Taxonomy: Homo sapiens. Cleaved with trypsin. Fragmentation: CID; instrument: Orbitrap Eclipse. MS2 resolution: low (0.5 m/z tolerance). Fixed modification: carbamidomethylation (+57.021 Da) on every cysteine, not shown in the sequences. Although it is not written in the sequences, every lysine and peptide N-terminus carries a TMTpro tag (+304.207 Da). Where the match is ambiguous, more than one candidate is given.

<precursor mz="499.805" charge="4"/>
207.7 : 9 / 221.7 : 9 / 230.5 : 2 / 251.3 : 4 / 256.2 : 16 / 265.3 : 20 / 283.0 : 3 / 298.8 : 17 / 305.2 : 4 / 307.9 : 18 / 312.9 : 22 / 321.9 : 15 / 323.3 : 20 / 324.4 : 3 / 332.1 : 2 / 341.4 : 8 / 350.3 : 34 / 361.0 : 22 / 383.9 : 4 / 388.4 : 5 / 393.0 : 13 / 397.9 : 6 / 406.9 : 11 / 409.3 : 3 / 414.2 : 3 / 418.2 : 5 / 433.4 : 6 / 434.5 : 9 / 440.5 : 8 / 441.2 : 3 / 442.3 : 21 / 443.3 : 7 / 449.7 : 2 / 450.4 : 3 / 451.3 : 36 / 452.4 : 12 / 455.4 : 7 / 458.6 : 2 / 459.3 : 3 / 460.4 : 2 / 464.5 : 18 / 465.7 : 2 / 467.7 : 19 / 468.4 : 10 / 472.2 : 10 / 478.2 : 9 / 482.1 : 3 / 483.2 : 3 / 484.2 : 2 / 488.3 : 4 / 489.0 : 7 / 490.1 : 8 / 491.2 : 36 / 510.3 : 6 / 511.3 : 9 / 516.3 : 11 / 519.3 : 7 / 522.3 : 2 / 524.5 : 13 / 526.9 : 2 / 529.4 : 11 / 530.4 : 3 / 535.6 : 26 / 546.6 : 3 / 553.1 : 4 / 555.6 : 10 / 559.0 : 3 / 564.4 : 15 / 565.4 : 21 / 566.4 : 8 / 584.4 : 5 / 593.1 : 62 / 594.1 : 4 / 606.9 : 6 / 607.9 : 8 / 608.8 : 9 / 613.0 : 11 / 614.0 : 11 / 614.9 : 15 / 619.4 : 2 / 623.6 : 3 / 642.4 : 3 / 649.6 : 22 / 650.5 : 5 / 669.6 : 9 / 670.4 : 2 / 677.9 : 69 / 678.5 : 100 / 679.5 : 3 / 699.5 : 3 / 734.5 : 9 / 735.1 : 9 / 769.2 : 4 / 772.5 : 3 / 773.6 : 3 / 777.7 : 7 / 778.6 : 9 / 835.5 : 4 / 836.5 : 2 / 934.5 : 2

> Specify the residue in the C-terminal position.
Lysine, i.e. K.

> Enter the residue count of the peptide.
It contains 9 residues.

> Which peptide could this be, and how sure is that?
HLSENIKDK [highly likely, 90%]

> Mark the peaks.
b1++ = 221.7; b3++ = 321.9; a1 = 414.2; b1 = 442.3; y1 = 451.3; y1 M+1 = 452.4; b6-H2O++ or b6-NH3++ = 491.2; b3 = 642.4; y6++ = 677.9

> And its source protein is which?
Dynein light chain Tctex-type protein 2B (DYNLT2B, Q8WW35), residues 72 to 80.

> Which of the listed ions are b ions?
b1 and b3.